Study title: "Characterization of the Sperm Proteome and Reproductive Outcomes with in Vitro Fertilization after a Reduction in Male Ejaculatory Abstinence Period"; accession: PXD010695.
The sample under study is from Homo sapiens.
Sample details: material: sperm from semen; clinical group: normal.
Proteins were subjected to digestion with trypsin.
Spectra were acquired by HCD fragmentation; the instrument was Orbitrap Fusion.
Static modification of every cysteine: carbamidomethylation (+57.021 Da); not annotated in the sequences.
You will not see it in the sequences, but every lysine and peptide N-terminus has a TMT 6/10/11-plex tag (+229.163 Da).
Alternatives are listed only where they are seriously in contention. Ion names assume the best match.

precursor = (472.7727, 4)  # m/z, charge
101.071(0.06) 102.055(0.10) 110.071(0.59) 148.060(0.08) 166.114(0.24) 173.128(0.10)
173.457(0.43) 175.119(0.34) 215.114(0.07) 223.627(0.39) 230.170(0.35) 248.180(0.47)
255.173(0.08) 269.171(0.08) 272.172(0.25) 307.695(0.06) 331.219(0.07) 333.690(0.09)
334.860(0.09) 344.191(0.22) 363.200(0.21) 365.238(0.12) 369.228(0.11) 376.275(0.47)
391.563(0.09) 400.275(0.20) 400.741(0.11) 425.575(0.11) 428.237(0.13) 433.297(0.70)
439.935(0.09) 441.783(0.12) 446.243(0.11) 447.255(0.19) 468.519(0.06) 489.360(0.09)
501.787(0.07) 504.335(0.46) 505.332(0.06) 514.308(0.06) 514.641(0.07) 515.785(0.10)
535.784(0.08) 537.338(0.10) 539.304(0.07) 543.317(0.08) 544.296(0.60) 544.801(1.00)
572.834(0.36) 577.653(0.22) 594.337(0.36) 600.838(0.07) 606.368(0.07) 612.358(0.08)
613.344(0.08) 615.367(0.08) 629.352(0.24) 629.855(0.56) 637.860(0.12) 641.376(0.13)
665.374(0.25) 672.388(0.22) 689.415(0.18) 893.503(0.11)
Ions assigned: 175.119 (y1 +R), 331.219 (y2 +R), 166.114 (y2^2+), 446.243 (y3 +N[Deamidated]), 223.627 (y3^2+), 400.741 (y7^2+), 544.801 (b6^2+), 594.337 (b7^2+ +V), 629.855 (b8^2+ +A), 665.374 (b9^2+ +A), 428.237 (y3-18), 215.114 (y3-17^2+), 613.344 (y5-17), 468.519 (p-17^4+), 615.367 (internal KAEG), 102.055 (imm. E), 230.170 (cleaved tag)
Sequence: EKAEGDVAALN[Deamidated]RR
Confidence in the match: 90%
Alternative assignments: n/a
Chemical formula: C74[13C]8H140N22[15N]2O26; Calculated mass: 1887.0580 Da; Bond coverage: 7 of 12; Protein: Tropomyosin alpha-4 chain (TPM4, P67936); Residues: 43-55; Measured neutral mass: 1887.062 Da